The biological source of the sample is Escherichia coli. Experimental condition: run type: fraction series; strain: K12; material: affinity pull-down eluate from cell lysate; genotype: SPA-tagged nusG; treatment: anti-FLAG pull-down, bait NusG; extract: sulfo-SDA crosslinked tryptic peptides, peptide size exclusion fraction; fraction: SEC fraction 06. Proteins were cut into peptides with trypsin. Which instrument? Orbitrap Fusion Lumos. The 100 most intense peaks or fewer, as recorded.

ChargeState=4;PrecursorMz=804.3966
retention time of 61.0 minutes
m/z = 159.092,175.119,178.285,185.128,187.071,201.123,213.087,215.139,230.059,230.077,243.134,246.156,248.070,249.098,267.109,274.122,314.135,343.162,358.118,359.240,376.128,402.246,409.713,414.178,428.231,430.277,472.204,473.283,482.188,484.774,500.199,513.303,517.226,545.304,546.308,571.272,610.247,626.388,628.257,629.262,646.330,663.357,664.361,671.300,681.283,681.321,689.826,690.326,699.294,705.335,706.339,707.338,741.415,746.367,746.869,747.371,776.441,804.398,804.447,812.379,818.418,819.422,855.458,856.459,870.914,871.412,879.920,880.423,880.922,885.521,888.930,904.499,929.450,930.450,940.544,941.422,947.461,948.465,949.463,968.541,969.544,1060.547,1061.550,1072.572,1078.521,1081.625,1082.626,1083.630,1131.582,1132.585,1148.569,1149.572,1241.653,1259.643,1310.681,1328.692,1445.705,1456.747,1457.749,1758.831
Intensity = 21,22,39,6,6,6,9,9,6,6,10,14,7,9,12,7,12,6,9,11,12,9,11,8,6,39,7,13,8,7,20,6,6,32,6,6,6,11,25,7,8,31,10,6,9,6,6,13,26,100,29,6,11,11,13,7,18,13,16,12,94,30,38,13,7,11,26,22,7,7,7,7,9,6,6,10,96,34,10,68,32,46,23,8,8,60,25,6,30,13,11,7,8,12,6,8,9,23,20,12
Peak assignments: 175.119 y(1) | 246.156 y(2) | 359.240 y(3) | 430.277 y(4) | 545.304 y(5) | 705.335 y(6) | 818.418 y(7) | 409.713 y(7)²⁺ | 947.461 y(8) | 1060.547 y(9) | 1131.582 y(10) | 1259.643 y(11) | 1445.705 y(13) | 1758.831 y(16) | 879.920 y(16)²⁺ | 513.303 b(5) | 626.388 b(6) | 741.415 b(7) | 855.458 b(8) | 428.231 b(8)²⁺ | 968.541 b(9) | 484.774 b(9)²⁺ | 1081.625 b(10) | 1241.653 b(11) | 1328.692 b(12) | 1456.747 b(13) | 929.450 y(8)-H2O | 870.914 y(16)-H2O²⁺ | 871.412 y(16)-NH3²⁺ | 1310.681 b(12)-H2O | 940.544 a(9) | 804.398 parent⁴⁺ | 185.128 internal-AL | 187.071 internal-GE | 213.087 internal-PD | 215.139 internal-LE-CO | 230.059 internal-C[Carbamidomethyl]S-H2O | 230.077 internal-DN | 243.134 internal-LE | 248.070 internal-C[Carbamidomethyl]S | 274.122 internal-LC[Carbamidomethyl] | 314.135 internal-PDT | 343.162 internal-IDN | 358.118 internal-C[Carbamidomethyl]SQ-H2O | 376.128 internal-C[Carbamidomethyl]SQ | 500.199 internal-PDTGE | 628.257 internal-PDTGEQ | 546.308 y(5) 13C | 629.262 internal-PDTGEQ 13C | 706.339 y(6) 13C | 707.338 y(6) 13C2 | 819.422 y(7) 13C | 856.459 b(8) 13C | 880.423 y(16)²⁺ 13C | 880.922 y(16)²⁺ 13C2 | 930.450 y(8)-H2O 13C | 948.465 y(8) 13C | 949.463 y(8) 13C2 | 969.544 b(9) 13C | 1061.550 y(9) 13C | 1082.626 b(10) 13C | 1083.630 b(10) 13C2 | 1132.585 y(10) 13C | 1457.749 b(13) 13C
Putative peptide: KLGVDIDNLLC[Carbamidomethyl]SQPDTGEQALEIC[Carbamidomethyl]DALAR (high)
Precursor mass error: -2.3 ppm; Intensity explained: 76%; From protein: Protein RecA (recA, P0A7G8); Protein positions: 107-135